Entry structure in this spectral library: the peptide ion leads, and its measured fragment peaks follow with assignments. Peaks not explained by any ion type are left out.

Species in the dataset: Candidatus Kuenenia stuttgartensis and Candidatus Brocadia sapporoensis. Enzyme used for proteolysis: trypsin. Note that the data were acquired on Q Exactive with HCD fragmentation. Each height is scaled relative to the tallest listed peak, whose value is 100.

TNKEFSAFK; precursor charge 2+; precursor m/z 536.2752
120.08/55 Imm-F
129.10/100 y1-H2O
130.09/60 y1-NH3
147.11/70 y1
199.07/9 b2-NH3
216.10/14 b2
294.18/38 y2
365.22/9 y3
452.25/15 y4
599.32/25 y5
710.35/9 y6-H2O
728.36/29 y6
856.45/13 y7
Confidence: 99%

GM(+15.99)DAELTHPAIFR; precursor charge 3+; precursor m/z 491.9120
102.06/17 Imm-E
110.07/96 Imm-H
120.08/51 Imm-F
141.07/27 b2-CH4SO
175.12/38 y1
205.06/14 b2
302.19/15 y5++
316.12/15 internal DAE
370.72/9 y6++
506.31/12 y4
603.36/100 y5
740.42/18 y6
841.47/17 y7
Confidence: 99%